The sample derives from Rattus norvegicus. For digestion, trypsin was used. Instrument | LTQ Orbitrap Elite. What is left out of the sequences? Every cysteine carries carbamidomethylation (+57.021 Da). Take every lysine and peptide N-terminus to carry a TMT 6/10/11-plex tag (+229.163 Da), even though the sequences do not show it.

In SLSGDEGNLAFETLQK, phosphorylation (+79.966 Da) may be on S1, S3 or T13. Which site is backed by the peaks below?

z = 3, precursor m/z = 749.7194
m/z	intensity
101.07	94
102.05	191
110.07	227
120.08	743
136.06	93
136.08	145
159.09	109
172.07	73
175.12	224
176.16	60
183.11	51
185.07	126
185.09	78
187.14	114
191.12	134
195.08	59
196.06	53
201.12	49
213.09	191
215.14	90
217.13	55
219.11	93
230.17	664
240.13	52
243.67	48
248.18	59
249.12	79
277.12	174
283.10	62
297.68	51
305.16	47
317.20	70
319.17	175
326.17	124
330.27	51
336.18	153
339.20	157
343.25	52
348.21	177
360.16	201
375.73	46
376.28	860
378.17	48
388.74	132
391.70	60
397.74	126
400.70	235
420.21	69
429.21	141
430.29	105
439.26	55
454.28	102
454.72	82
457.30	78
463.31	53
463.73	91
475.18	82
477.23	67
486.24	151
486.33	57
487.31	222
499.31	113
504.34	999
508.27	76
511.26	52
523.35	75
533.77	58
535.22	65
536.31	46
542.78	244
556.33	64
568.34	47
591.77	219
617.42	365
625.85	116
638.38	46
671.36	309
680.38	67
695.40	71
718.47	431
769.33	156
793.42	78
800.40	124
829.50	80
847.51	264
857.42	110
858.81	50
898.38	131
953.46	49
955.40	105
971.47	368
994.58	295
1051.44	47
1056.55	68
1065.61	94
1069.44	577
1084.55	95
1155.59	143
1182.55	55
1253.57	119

The fragment evidence, b1 at 317.20 and b2 at 430.29, agrees with S3 but not with S1. Modification at S3 explains y4 at 718.47, y6 at 994.58 and b8 at 1069.44; modification at T13 does not. The modification is on S3: SLS(+79.97)GDEGNLAFETLQK.

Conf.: 99%
Peaks accounted for:
  376.28 y1
  504.34 y2
  617.42 y3
  718.47 y4
  847.51 y5
  994.58 y6
  1065.61 y7
  317.20 b1
  430.29 b2
  769.33 b5
  898.38 b6
  955.40 b7
  1069.44 b8
  1253.57 b10
  486.33 y2-H2O
  487.31 y2-NH3
  829.50 y5-H2O
  499.31 b3-H3PO4
  556.33 b4-H3PO4
  671.36 b5-H3PO4
  800.40 b6-H3PO4
  857.42 b7-H3PO4
  971.47 b8-H3PO4
  1084.55 b9-H3PO4
  1155.59 b10-H3PO4
  172.07 internal-GN
  187.14 internal-TL-CO
  191.12 internal-AF-CO
  215.14 internal-TL
  219.11 internal-AF
  249.12 internal-FE-CO
  277.12 internal-FE
  360.16 internal-FET-H2O
  378.17 internal-FET
  101.07 imm(Q)
  102.05 imm(E)
  120.08 imm(F)
  230.17 tag ion